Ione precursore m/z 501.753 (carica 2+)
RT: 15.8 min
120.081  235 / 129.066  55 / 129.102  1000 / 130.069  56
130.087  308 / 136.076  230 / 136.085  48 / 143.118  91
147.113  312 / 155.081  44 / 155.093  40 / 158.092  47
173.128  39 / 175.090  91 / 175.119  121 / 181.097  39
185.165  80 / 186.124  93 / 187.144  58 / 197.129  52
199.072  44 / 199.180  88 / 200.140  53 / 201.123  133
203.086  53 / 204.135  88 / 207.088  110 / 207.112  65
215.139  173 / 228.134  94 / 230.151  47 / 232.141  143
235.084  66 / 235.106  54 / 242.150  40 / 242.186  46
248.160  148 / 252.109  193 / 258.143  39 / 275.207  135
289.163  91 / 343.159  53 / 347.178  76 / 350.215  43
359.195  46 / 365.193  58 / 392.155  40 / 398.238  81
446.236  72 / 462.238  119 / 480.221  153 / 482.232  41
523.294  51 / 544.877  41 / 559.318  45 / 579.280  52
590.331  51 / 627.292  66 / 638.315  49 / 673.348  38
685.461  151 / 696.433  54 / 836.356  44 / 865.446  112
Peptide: HNLDFQTK
Confidence in the match: confident, 99%
PTMs: none | Molecular formula: C44H67N13O14 | Theoretical neutral mass: 1001.4930 Da | Explained intensity: 46% | Backbone bonds with an ion: 7 of 7 | Precursor neutral mass: 1001.491 Da
Fragment annotation: y1 at 147.11, y2 at 248.16, y4 at 523.29, y5 at 638.32, y7 at 865.45, b2 at 252.11, b3 at 365.19, b4 at 480.22, b5 at 627.29, y1-H2O at 129.10, y1-NH3 at 130.09, y2-H2O at 230.15, y3-NH3 at 359.20, b2-NH3 at 235.08, b3-H2O at 347.18, internal NLD at 343.16, imm. F at 120.08

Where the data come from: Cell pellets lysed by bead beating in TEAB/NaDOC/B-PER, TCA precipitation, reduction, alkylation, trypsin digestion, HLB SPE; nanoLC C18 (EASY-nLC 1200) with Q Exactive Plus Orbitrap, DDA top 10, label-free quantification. Sample details: organism: Clostridium kluyveri-dominated enrichment culture; material: cell pellet; medium: mineral medium. enzyme=trypsin. Ions fragmented via HCD.